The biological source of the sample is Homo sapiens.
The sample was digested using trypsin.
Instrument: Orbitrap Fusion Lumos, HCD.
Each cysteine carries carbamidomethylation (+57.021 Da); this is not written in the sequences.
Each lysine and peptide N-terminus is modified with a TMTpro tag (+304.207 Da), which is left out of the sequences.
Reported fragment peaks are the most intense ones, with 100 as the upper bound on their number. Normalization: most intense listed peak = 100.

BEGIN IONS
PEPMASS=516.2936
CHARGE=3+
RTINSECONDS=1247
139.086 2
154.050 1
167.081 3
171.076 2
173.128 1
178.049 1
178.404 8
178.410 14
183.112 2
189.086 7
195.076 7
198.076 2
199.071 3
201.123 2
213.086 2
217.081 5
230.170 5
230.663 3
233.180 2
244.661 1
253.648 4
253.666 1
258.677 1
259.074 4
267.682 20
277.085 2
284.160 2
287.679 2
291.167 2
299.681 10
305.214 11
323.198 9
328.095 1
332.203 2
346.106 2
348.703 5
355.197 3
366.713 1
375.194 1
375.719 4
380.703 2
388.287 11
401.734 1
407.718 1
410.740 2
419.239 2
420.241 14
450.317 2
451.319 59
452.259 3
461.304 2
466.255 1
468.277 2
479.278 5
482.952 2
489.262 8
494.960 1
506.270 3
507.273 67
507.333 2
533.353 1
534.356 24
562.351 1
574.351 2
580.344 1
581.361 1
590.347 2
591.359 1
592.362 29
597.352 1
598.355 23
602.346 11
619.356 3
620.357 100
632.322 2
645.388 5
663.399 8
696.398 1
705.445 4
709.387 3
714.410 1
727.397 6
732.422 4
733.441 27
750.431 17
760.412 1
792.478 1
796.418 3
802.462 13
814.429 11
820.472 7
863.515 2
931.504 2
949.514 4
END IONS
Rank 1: DSILSEM(+15.99)K
ID confidence: near certain
Mods: oxidation on M7
Precursor mass error: +1.3 ppm
Explained intensity: 78%
Bond coverage: 7 of 7
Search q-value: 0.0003
Protein match: Structural maintenance of chromosomes protein 3 (SMC3, Q9UQE7)
Taxon: Homo sapiens
Precursor neutral mass: 1545.859 Da
Residues the ladder does not order: none
Ion assignments:
- int SI-28, 173.128
- int SI-18, 183.112
- int SE-28, 189.086
- int SE-18, 199.071
- int SI, 201.123
- int SE, 217.081
- int EM(+15.99)-18, 259.074
- y2-64^2, 267.682
- int EM(+15.99), 277.085
- y2-17^2, 291.167
- y2^2, 299.681
- tag ion, 305.214
- y3-18^2, 355.197
- y4-64^2, 375.719
- y4^2, 407.718
- b1, 420.241
- y1, 451.319
- a2, 479.278
- b2-18, 489.262
- prec-64^3, 494.960
- b2, 507.273
- y2-64, 534.356
- y2-18, 580.344
- a3, 592.362
- y2, 598.355
- b3-18, 602.346
- b3, 620.357
- y3-64, 663.399
- a4, 705.445
- y3-18, 709.387
- y3, 727.397
- b4, 733.441
- y4-64, 750.431
- a5, 792.478
- y4-18, 796.418
- b5-18, 802.462
- y4, 814.429
- b5, 820.472
- y5-64, 863.515
- b6-18, 931.504
- b6, 949.514